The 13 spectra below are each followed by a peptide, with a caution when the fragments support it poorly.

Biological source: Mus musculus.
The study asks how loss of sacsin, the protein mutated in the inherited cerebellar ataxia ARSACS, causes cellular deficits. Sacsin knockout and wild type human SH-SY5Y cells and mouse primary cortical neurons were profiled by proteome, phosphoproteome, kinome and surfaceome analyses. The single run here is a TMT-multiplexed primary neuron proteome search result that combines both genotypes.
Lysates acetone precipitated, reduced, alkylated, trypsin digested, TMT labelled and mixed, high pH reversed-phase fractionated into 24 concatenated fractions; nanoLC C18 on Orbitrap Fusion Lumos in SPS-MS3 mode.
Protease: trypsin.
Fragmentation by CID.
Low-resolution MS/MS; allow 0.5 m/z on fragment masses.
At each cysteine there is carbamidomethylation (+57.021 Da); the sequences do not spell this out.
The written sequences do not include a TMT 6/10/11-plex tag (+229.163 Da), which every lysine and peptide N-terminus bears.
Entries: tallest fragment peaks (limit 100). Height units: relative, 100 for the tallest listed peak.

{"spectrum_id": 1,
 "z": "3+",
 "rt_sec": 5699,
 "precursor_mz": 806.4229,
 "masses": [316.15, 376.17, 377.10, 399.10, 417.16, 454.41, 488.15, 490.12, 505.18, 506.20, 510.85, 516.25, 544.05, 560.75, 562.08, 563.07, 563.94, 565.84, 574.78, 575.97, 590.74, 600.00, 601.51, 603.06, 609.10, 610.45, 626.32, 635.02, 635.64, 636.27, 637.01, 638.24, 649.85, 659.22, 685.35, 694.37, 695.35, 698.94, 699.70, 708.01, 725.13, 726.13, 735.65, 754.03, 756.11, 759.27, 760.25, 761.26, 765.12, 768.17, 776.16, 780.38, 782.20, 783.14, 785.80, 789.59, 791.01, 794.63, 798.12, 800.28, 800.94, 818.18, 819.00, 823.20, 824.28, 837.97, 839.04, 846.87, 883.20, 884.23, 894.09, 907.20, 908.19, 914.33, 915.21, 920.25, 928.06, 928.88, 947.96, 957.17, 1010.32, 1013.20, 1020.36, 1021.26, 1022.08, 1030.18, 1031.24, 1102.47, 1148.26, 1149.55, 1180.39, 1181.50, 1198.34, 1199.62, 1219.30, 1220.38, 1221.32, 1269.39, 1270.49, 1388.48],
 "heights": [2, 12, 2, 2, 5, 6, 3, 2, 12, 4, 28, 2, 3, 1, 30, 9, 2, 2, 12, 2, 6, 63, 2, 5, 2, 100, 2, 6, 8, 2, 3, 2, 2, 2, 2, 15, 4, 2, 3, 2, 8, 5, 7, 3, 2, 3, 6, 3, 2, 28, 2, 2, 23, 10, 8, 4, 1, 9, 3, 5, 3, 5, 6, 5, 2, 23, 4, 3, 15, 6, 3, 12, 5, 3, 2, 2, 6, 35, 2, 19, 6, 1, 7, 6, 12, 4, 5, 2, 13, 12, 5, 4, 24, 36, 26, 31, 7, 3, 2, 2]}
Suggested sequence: GGTWEFLQAPAFTGYGEK, 99%
Intensity explained: 66% | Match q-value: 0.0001
Assigned peaks: 376.17 [y1], 377.10 [y1 isotope], 505.18 [y2], 506.20 [y2 isotope], 510.85 [b7²⁺], 544.05 [y3-H2O], 562.08 [y3], 563.07 [y3 isotope], 574.78 [b8²⁺], 600.00 [y9²⁺], 610.45 [b9²⁺], 694.37 [b11²⁺], 725.13 [y4], 726.13 [y4 isotope], 760.25 [b5], 761.26 [b5 isotope], 765.12 [y5-NH3], 768.17 [b12²⁺], 782.20 [y5], 783.14 [y5 isotope], 818.18 [b13²⁺], 837.97 [b14-H2O²⁺], 846.87 [b14²⁺], 883.20 [y6], 884.23 [y6 isotope], 907.20 [b6], 908.19 [b6 isotope], 928.88 [b15²⁺], 957.17 [b16²⁺], 1020.36 [b7], 1030.18 [y7], 1148.26 [b8], 1198.34 [y9], 1219.30 [b9], 1269.39 [y10], 1270.49 [y10 isotope]

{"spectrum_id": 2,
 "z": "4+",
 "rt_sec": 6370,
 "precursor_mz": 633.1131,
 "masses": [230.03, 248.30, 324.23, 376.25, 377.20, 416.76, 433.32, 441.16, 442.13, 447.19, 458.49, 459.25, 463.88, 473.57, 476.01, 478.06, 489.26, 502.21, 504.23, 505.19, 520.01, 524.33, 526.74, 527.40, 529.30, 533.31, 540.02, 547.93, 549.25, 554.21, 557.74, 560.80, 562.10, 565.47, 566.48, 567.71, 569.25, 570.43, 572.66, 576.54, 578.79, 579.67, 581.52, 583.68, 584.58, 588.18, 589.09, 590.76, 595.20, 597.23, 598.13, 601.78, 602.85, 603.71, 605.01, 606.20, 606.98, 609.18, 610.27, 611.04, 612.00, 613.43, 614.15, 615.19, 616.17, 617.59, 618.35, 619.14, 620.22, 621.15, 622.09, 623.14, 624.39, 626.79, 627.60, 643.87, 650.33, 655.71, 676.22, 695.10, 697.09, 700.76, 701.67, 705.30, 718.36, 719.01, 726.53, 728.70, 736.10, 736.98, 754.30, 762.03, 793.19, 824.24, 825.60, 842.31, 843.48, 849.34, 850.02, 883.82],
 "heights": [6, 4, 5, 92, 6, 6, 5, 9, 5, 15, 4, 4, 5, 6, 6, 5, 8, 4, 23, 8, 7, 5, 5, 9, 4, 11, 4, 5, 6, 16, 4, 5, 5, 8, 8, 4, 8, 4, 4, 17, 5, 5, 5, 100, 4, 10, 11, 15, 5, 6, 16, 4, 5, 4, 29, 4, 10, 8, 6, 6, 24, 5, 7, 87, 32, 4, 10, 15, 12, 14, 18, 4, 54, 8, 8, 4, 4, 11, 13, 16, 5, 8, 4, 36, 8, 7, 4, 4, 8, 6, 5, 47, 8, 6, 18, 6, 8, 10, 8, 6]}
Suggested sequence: QSNNASLETLLALLQAEGAK, 98%
Intensity explained: 15% | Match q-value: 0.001
Assigned peaks: 376.25 [y1], 377.20 [y1 isotope], 447.19 [y2], 504.23 [y3], 505.19 [y3 isotope], 622.09 [y10²⁺], 793.19 [b13²⁺ or y13²⁺], 849.34 [b14²⁺]

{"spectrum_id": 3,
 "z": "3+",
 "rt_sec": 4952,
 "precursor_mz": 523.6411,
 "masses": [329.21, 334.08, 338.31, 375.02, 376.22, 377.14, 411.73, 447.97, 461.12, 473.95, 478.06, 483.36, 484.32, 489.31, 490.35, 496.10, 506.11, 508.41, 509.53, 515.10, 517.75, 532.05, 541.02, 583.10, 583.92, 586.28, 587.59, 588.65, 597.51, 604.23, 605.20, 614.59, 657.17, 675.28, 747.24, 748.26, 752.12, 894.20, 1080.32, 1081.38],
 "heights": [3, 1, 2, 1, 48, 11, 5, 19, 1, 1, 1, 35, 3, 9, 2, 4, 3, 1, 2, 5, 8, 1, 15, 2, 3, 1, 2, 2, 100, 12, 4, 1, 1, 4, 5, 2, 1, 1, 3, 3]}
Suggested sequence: VPSSFFADIK, 99%
Intensity explained: 87% | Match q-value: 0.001
Assigned peaks: 329.21 [b1], 338.31 [y4²⁺], 376.22 [y1], 377.14 [y1 isotope], 411.73 [y5²⁺], 447.97 [b6²⁺], 483.36 [b7²⁺], 489.31 [y2], 490.35 [y2 isotope], 517.75 [p-H2O³⁺], 541.02 [b8²⁺], 597.51 [b9²⁺], 604.23 [y3], 605.20 [y3 isotope], 675.28 [y4], 747.24 [b5], 748.26 [b5 isotope], 1080.32 [b8]

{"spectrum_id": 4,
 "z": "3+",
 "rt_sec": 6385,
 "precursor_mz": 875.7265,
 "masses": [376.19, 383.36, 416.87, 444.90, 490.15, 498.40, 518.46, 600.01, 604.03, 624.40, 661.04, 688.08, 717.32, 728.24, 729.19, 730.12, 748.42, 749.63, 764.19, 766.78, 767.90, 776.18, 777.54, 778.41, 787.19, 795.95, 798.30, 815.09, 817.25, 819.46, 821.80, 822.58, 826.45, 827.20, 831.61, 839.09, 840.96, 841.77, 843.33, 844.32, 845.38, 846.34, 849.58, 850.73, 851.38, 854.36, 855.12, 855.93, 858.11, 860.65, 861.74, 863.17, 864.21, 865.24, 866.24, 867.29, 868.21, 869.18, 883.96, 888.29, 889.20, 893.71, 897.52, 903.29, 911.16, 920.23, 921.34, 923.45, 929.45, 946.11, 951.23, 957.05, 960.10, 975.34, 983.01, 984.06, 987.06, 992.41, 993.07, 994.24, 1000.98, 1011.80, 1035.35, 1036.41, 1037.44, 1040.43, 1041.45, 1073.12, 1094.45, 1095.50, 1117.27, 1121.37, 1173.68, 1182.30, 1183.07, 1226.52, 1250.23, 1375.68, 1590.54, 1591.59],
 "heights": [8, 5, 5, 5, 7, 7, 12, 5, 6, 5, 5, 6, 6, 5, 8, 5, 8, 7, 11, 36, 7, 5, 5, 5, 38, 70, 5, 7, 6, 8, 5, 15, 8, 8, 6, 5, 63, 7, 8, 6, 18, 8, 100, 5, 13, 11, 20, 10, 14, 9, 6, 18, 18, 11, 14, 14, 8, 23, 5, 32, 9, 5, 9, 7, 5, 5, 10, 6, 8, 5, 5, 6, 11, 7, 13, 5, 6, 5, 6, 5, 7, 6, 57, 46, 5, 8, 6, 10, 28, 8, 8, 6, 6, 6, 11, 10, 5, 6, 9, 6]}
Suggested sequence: DSLDDLFPNEEEEDSGNDLSR, 99%
Intensity explained: 30% | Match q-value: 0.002
Assigned peaks: 490.15 [y4], 604.03 [y5], 748.42 [y7], 795.95 [y14²⁺], 817.25 [b12²⁺], 845.38 [y8-H2O], 846.34 [y8-H2O isotope], 863.17 [y8], 869.18 [y15²⁺], 888.29 [b6], 889.20 [b6 isotope], 983.01 [b15²⁺], 992.41 [y9], 1035.35 [b7], 1036.41 [b7 isotope], 1121.37 [y10], 1226.52 [b20²⁺], 1375.68 [b10], 1590.54 [y14], 1591.59 [y14 isotope]

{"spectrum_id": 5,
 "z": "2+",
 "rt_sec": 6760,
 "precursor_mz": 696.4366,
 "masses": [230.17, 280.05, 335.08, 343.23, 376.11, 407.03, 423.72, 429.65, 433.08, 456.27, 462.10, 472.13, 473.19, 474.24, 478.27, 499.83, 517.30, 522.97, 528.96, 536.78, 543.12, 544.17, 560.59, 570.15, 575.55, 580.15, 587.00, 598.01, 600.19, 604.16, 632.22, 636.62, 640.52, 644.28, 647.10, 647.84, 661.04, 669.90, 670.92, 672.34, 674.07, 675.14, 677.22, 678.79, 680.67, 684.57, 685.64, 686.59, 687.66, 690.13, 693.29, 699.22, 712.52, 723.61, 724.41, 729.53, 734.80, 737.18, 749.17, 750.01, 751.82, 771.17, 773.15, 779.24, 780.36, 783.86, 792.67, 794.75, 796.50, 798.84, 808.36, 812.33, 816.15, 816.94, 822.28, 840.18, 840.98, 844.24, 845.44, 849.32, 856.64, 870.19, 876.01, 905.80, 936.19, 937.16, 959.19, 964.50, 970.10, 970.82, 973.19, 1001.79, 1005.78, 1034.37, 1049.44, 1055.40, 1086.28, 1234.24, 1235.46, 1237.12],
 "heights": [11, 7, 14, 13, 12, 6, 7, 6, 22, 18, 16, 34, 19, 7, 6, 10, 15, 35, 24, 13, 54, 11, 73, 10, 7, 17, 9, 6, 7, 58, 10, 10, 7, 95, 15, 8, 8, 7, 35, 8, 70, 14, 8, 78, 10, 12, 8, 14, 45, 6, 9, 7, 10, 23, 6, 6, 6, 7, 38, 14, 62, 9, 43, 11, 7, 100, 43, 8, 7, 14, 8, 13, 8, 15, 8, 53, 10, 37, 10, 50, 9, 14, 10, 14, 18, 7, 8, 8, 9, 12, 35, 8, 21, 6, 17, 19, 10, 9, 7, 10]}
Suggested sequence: LLNELFGK, 90%
Intensity explained: 9% | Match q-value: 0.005
Assigned peaks: 343.23 [b1], 376.11 [y1], 433.08 [y2], 456.27 [b2], 580.15 [y3], 687.66 [p-H2O²⁺], 693.29 [y4], 812.33 [b5], 1049.44 [y7]

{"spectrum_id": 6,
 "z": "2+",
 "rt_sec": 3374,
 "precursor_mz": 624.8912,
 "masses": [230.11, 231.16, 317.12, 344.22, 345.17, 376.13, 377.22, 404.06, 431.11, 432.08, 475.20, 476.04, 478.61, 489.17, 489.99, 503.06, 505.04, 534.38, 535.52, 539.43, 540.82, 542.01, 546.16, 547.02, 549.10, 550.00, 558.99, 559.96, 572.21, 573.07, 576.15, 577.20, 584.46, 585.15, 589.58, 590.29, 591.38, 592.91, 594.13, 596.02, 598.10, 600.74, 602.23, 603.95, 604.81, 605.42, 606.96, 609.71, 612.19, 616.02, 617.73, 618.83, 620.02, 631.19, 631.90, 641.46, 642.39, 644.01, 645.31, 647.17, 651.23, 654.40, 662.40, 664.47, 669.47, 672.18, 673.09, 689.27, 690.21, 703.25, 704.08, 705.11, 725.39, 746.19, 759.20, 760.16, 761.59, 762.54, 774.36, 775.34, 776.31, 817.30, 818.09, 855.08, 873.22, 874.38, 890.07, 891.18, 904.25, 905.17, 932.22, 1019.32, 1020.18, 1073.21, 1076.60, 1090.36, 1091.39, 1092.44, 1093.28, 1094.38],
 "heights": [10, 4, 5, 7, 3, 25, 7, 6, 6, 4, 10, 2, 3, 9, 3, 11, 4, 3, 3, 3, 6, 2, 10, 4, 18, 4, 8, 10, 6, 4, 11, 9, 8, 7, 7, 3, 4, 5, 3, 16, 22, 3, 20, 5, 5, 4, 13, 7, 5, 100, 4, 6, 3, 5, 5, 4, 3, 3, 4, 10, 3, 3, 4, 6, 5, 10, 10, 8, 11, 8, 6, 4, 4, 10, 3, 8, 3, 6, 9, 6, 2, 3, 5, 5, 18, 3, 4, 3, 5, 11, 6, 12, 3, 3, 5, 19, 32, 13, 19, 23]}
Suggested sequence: QMIATVK, 80%
Assigned peaks: 376.13 [y1], 377.22 [y1 isotope], 475.20 [y2], 476.04 [y2 isotope], 489.17 [b2], 489.99 [b2 isotope], 576.15 [y3], 585.15 [b3-NH3], 602.23 [b3], 616.02 [p-H2O²⁺], 647.17 [y4], 746.19 [a5], 774.36 [b5], 873.22 [b6]

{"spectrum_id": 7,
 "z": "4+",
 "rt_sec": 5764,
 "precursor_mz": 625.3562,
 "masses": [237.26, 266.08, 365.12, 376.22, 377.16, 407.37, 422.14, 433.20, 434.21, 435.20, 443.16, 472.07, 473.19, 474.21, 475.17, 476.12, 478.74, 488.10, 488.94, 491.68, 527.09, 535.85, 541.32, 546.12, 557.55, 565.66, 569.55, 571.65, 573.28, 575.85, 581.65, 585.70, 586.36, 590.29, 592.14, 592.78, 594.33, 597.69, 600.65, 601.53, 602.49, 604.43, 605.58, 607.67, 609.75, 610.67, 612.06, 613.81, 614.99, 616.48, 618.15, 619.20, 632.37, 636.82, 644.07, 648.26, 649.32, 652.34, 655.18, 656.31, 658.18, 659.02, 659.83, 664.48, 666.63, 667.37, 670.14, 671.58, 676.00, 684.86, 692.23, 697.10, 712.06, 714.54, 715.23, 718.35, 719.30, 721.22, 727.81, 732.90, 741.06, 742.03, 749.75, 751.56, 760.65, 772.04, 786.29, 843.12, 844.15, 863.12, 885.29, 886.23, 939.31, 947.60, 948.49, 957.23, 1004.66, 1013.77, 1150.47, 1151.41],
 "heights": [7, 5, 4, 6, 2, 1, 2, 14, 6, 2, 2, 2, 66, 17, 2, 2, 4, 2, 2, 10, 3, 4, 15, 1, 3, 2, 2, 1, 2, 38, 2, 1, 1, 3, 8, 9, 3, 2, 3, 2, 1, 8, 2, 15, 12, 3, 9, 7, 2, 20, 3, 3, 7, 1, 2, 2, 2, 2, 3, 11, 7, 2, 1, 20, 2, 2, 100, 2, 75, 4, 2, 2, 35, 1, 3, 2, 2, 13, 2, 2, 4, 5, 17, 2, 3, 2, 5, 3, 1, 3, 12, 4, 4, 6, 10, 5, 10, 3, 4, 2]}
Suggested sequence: LGEWQLNLQGINESTIPK, 99%
Intensity explained: 27% | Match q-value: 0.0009
Assigned peaks: 376.22 [y1], 377.16 [y1 isotope], 473.19 [y2], 474.21 [y2 isotope], 594.33 [y9²⁺], 656.31 [b9²⁺], 676.00 [b10-H2O²⁺], 684.86 [b10²⁺], 863.12 [b13²⁺], 948.49 [b15-H2O²⁺ or b15-NH3²⁺], 1004.66 [b16-H2O²⁺]

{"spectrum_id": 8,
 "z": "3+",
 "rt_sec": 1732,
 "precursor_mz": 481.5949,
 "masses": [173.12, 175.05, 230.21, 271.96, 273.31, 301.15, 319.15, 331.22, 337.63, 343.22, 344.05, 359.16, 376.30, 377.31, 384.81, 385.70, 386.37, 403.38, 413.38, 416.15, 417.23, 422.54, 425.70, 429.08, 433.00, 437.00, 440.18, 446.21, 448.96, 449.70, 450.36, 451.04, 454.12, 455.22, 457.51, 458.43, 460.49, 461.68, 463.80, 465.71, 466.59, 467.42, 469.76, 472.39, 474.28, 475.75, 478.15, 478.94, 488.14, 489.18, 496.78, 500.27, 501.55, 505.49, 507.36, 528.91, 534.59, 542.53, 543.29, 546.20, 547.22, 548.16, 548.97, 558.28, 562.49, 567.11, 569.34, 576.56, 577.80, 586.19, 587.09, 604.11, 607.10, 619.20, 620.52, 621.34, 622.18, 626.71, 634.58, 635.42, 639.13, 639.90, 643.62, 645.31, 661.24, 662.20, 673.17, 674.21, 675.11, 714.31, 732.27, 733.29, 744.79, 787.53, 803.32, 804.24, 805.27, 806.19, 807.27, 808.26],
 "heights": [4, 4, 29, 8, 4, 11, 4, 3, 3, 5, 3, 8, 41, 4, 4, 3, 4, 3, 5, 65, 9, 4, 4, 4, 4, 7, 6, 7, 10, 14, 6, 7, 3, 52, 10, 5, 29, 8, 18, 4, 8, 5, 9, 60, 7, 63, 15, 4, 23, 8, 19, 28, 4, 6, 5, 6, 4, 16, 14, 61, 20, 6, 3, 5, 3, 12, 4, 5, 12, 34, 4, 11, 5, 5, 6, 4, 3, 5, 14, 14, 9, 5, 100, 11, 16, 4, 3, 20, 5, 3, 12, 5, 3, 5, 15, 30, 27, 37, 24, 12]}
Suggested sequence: EEWIRPNNR, 99%
Intensity explained: 19% | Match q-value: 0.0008
Assigned peaks: 175.05 [y1], 359.16 [b1], 472.39 [b5²⁺], 475.75 [p-H2O³⁺], 478.15 [y7²⁺], 488.14 [b2], 489.18 [b2 isotope], 500.27 [y4], 577.80 [b7²⁺], 674.21 [b3], 675.11 [b3 isotope]

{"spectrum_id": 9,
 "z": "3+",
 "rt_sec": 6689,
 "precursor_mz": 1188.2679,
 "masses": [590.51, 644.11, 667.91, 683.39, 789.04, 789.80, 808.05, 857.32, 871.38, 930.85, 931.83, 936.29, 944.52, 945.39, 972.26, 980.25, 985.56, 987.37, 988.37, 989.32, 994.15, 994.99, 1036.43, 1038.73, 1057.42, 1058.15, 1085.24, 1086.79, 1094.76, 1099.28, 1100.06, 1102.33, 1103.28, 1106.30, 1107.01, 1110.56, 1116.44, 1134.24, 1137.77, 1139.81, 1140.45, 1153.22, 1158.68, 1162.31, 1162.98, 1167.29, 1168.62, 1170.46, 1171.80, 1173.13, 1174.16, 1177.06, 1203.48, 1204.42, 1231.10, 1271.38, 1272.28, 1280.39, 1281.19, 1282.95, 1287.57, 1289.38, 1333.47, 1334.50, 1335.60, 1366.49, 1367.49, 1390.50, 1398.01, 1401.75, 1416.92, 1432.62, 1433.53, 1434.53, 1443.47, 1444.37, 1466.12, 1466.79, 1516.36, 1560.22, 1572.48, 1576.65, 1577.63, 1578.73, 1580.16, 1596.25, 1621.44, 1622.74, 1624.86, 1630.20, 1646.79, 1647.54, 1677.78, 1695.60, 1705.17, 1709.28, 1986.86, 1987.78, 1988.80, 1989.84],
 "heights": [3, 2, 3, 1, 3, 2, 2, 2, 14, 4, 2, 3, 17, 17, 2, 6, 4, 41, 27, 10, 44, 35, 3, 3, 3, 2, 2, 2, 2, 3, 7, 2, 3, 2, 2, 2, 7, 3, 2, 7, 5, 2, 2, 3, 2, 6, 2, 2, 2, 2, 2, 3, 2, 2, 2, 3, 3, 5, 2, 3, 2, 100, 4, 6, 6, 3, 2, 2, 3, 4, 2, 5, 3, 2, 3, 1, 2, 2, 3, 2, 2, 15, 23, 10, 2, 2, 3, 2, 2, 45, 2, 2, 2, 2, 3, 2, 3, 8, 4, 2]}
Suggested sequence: SSSGMPIRIENPNQFVPLYTDPQEVLDMR, 90%
Intensity explained: 28% | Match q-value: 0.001
Assigned peaks: 789.04 [y13²⁺], 871.38 [b7-H2O or b14²⁺], 944.52 [b15²⁺], 987.37 [y8], 988.37 [y8 isotope], 994.15 [b16²⁺], 1099.28 [b18²⁺], 1231.10 [b20²⁺], 1287.57 [b10], 1366.49 [y11], 1367.49 [y11 isotope], 1401.75 [b11], 1576.65 [y13], 1986.86 [b16]

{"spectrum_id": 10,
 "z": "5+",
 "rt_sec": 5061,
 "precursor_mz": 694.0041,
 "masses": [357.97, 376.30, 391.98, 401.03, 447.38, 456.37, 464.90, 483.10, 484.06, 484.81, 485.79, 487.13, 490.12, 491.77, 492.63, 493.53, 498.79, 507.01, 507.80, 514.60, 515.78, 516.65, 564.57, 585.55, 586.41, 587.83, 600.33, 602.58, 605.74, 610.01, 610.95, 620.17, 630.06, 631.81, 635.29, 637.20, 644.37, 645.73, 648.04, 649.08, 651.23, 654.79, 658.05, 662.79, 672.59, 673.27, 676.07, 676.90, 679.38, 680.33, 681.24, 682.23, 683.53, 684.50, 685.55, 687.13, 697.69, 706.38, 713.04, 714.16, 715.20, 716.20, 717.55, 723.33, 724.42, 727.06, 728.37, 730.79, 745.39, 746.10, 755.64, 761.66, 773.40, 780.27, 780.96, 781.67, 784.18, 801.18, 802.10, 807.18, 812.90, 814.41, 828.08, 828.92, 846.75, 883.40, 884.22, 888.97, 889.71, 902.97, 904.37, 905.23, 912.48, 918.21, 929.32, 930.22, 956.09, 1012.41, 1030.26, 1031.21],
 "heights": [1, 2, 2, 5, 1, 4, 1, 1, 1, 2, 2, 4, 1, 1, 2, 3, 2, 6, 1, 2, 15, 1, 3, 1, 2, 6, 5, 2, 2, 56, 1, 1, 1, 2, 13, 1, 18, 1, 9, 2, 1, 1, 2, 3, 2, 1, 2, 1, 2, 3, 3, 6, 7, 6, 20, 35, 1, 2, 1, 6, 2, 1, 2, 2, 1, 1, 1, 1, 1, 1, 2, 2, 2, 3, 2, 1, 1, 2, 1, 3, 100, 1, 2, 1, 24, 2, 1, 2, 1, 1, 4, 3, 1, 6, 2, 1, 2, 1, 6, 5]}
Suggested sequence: EQINSQTPGNLLHLFFTNVRPPKK, 99%
Intensity explained: 39% | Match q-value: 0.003
Assigned peaks: 487.13 [b2], 515.78 [b7²⁺], 600.33 [b3], 648.04 [y12³⁺], 685.55 [y13³⁺], 714.16 [b4], 715.20 [b4 isotope], 812.90 [y17³⁺], 846.75 [y18³⁺ or y10²⁺], 929.32 [b6], 930.22 [b6 isotope], 1030.26 [b7]

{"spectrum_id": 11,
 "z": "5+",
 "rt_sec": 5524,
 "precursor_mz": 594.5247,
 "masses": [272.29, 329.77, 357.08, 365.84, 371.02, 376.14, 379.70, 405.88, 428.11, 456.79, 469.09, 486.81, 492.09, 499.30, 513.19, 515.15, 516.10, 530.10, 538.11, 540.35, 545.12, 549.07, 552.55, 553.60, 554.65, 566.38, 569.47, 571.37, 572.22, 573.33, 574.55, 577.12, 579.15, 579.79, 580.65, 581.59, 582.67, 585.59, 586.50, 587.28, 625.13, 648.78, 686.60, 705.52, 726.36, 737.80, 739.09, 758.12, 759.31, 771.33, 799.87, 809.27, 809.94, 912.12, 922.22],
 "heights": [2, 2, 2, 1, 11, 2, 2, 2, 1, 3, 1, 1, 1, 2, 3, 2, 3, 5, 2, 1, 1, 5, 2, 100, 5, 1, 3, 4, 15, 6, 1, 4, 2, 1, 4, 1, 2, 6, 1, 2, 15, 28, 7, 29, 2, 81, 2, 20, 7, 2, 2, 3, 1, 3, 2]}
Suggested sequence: DLNWPGLAVDLAHHLQVSDDVIRR, 90%
Intensity explained: 72% | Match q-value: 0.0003
Assigned peaks: 553.60 [y14³⁺], 572.22 [b3], 573.33 [b3 isotope], 625.13 [y16³⁺], 648.78 [y17³⁺], 705.52 [y19³⁺], 737.80 [y12²⁺ or y20³⁺], 758.12 [b4], 759.31 [b4 isotope], 912.12 [b6]

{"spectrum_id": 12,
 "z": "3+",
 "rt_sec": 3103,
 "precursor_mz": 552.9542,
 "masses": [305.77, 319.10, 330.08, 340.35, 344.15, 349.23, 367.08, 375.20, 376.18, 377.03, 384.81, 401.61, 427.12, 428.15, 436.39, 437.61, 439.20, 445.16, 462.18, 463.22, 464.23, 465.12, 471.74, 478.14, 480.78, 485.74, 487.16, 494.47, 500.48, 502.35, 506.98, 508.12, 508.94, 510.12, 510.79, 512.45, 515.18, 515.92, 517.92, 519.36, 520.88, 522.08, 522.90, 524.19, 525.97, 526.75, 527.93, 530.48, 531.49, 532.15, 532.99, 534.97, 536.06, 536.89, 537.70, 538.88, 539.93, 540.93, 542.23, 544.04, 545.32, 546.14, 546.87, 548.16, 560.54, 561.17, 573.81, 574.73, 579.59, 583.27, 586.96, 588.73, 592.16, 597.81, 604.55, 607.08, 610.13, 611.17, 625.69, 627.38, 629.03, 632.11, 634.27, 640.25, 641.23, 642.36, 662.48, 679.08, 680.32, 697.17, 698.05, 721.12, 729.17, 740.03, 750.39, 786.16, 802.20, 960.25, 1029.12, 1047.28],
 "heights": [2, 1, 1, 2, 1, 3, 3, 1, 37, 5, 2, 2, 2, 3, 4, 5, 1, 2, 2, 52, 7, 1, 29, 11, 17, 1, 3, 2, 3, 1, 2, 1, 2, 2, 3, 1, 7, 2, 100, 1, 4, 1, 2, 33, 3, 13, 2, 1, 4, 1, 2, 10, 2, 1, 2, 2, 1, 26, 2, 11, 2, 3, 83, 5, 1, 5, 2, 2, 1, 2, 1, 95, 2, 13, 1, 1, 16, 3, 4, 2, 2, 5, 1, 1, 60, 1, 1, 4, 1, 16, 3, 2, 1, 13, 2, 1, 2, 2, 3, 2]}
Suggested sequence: DSEPGSSASFSK, 99%
Intensity explained: 59% | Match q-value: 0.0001
Assigned peaks: 376.18 [y1], 377.03 [y1 isotope], 401.61 [b6²⁺], 428.15 [y6²⁺], 463.22 [y2], 464.23 [y2 isotope], 471.74 [y7²⁺ or b8-H2O²⁺], 480.78 [b8²⁺], 515.18 [b9-H2O²⁺], 524.19 [b9²⁺], 546.87 [p-H2O³⁺], 561.17 [b3], 588.73 [b10-H2O²⁺], 597.81 [b10²⁺], 610.13 [y3], 611.17 [y3 isotope], 641.23 [b11²⁺], 697.17 [b5-H2O or y4], 802.20 [b6]

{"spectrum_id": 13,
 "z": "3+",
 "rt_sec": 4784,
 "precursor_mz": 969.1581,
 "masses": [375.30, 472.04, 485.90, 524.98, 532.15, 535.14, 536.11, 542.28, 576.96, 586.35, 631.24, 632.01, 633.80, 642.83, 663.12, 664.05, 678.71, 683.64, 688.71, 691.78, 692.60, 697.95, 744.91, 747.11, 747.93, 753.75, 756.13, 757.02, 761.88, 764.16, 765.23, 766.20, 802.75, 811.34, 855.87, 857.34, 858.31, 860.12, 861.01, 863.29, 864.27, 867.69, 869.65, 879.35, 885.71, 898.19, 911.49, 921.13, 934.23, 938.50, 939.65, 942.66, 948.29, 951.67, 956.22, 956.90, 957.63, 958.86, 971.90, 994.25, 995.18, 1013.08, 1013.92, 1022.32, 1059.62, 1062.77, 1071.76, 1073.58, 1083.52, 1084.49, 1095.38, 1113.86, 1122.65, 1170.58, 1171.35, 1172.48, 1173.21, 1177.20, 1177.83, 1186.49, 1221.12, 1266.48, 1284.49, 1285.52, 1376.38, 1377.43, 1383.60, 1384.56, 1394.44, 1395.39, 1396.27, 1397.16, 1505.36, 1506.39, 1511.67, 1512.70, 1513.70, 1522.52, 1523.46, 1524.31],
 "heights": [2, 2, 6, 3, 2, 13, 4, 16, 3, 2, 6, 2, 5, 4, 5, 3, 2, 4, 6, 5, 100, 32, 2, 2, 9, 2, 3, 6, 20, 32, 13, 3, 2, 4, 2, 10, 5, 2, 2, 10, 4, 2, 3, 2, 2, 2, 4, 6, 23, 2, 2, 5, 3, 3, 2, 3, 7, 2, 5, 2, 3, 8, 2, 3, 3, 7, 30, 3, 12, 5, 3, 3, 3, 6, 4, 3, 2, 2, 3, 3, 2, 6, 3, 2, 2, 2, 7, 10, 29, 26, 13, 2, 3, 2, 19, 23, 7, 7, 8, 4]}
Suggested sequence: IEQGSLILSNVQPSDTMVTQCEAR, 99%
Intensity explained: 61% | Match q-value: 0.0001
Assigned peaks: 535.14 [y4], 536.11 [y4 isotope], 542.28 [b8²⁺], 663.12 [y5], 664.05 [y5 isotope], 692.60 [b11²⁺], 697.95 [y12²⁺], 747.93 [b12-NH3²⁺ or b12-H2O²⁺], 761.88 [y13²⁺], 764.16 [y6], 765.23 [y6 isotope], 811.34 [y14²⁺], 857.34 [b6], 858.31 [b6 isotope], 863.29 [y7], 864.27 [y7 isotope], 994.25 [y8], 1013.08 [b17-H2O²⁺], 1071.76 [b18²⁺], 1083.52 [b8], 1084.49 [b8 isotope], 1095.38 [y9], 1170.58 [b9], 1383.60 [b11], 1394.44 [y12], 1395.39 [y12 isotope], 1511.67 [b12], 1522.52 [y13], 1523.46 [y13 isotope]